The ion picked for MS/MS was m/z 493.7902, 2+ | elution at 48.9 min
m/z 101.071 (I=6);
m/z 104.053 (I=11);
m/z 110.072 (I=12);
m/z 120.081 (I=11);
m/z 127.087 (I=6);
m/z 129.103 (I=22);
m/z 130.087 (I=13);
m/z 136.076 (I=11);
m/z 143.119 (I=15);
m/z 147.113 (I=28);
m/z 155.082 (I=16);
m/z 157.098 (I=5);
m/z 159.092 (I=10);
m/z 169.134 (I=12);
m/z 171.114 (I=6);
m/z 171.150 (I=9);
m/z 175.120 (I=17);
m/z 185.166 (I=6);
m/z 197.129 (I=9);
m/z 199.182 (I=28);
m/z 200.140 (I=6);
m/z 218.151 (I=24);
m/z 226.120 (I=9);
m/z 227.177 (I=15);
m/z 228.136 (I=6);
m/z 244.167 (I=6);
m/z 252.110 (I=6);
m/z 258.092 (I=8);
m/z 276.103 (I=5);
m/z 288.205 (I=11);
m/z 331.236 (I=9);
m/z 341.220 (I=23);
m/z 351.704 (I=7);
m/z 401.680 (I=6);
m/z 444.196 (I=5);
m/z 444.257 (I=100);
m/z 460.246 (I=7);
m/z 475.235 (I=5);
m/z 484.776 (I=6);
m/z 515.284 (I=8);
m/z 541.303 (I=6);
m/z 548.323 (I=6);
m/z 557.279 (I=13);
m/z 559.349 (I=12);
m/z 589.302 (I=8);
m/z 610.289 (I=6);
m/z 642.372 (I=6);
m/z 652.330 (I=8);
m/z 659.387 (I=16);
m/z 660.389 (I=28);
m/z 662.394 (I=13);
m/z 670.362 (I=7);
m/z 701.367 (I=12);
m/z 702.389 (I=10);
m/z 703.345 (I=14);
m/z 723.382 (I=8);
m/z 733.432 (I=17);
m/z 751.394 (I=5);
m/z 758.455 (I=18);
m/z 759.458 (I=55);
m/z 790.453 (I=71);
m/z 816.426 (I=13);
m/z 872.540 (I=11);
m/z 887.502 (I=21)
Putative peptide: VPGASMLLAK
ID confidence: 99%
Also possible: none found
Mods: none | Calculated mass: 985.5630 Da | Precursor error: +2.8 ppm | Matched intensity: 42% | Bond coverage: 7 of 9 | Species: Zalophus californianus | Observed mass: 985.566 Da
Identified fragments:
imm(M) 104.05
y1-H2O+ 129.10
y1-NH3+ 130.09
y1+ 147.11
a2+ 169.13
b2+ 197.13
y2-H2O+ 200.14
y2+ 218.15
internal PGA 226.12
y3+ 331.24
internal PGASM 444.20
y9++ 444.26
internal PGASML 557.28
y6+ 662.39
y7+ 733.43
y8+ 790.45
y9+ 887.50

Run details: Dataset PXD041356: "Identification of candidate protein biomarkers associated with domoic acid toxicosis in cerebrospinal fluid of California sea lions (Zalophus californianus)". Source species: Zalophus californianus. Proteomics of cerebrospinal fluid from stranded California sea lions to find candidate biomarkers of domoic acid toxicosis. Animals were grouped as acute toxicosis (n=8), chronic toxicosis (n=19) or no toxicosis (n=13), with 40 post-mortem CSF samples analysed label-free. Sample conditions: material: cerebrospinal fluid; setting: stranded animals in rehabilitation, collected post-mortem. For digestion, trypsin was used. The measurements were made on Orbitrap Fusion Lumos.